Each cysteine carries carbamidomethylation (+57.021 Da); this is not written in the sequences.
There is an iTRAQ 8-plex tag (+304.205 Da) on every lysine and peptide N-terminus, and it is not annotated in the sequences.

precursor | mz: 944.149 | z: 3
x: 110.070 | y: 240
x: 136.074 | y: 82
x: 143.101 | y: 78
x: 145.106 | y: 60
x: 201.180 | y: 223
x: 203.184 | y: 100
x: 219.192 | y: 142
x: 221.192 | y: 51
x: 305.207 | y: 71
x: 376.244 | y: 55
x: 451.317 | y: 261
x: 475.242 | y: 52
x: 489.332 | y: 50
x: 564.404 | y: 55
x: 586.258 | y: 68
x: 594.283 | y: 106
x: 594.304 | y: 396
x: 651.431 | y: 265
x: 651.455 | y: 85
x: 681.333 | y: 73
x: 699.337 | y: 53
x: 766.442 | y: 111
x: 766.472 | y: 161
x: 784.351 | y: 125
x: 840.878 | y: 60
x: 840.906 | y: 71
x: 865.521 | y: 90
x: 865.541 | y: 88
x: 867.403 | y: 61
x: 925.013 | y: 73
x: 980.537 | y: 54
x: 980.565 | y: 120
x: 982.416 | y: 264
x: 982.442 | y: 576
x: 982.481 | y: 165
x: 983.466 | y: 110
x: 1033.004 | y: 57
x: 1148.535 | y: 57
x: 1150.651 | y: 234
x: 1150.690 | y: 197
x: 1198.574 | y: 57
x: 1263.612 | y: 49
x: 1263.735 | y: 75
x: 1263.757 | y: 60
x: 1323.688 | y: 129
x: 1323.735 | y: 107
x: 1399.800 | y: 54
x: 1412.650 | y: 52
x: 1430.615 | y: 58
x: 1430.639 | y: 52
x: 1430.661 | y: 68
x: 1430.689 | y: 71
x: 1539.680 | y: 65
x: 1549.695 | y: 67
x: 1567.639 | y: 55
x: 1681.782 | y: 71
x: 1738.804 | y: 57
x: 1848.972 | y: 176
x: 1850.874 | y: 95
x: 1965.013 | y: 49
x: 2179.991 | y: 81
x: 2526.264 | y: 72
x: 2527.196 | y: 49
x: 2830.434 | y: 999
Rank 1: SSN(+0.98)SWDPSYTHIGIDVN(+0.98)SIK (very strong)
Molecular formula: C111[13C]14H192N30[15N]2O42 | Calculated mass: 2829.4282 Da | Backbone bonds with an ion: 13 of 19 | Protein: Legume lectin domain-containing protein (Ahy_A09g041451, A0A445BCT0) | Protein's organism: Arachis hypogaea | Measured neutral mass: 2829.425 Da | Order not shown by the fragments: S1-N3, P7-T10, G13-I14
Ion assignments: 2830.434 (p) | 982.442 (b6) | 594.304 (b3) | 651.431 (y3) | 451.317 (y1) | 110.070 (imm. H) | 1150.651 (y8) | 1848.972 (y14) | 766.472 (y4) | 784.351 (b11(2+)) | 980.565 (y6) | 983.466 (b15(2+)) | 1850.874 (b14) | 865.521 (y5) | 136.074 (imm. Y) | 2179.991 (b17) | 681.333 (b4) | 925.013 (y14(2+)) | 840.906 (b12(2+)) | 586.258 (int PSYTH) | 1549.695 (b11-18) | 867.403 (b5) | 1263.757 (y9) | 1148.535 (b8-18) | 1033.004 (b16(2+)) | 564.404 (y2) | 1430.639 (b10) | 1412.650 (b10-18)

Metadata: The sample derives from Arachis hypogaea. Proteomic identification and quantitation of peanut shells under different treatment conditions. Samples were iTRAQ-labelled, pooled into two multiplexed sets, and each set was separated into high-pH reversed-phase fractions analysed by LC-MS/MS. Sample conditions: run type: fraction series; material: shell; extract: high-pH reversed-phase peptide fraction; itraq channels: mixed treatment conditions. Protease for the digest: trypsin. The mass spectrometer was TripleTOF 5600.